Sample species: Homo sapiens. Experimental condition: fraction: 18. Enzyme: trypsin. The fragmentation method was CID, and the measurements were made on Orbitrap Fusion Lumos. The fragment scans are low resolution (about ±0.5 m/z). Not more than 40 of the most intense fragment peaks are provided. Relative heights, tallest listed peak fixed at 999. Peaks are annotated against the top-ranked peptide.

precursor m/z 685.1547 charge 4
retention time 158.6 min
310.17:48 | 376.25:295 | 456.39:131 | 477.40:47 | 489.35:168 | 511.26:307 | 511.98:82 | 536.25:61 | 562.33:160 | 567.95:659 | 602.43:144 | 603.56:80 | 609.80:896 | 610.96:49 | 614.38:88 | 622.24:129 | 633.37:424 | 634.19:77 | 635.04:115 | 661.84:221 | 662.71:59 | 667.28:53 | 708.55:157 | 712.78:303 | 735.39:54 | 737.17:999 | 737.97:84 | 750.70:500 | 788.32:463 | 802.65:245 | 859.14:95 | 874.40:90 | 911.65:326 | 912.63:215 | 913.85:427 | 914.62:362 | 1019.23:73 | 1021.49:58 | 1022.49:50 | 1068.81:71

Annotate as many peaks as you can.
376.25 = y1 | 489.35 = y2 | 602.43 = y3 | 911.65 = y6 | 456.39 = y6²⁺ | 635.04 = y7²⁺ | 708.55 = y8²⁺ | 737.17 = y9²⁺ | 802.65 = y10²⁺ | 859.14 = y11²⁺ | 622.24 = y12³⁺ | 874.40 = b6 | 1021.49 = b7 | 511.26 = b7²⁺ | 567.95 = b8²⁺ | 633.37 = b9²⁺ | 661.84 = b10²⁺ | 735.39 = b11²⁺ | 913.85 = b12²⁺ | 1019.23 = b14²⁺ | 1068.81 = b15²⁺ | 912.63 = y6+i

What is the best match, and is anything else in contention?
(tmt)-FDDPGLM(ox)LMGFK(tmt)PLVLLK(tmt)
Reliability: 0.99

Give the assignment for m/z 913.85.
The identity of the m/z 913.85 peak is b12²⁺: the first 12 residues (FDDPGLMLMGFK), charge 2+.

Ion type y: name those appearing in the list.
y1, y2, y3, y6, y7, y8, y9, y10, y11 and y12.

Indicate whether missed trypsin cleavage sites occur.
Zero.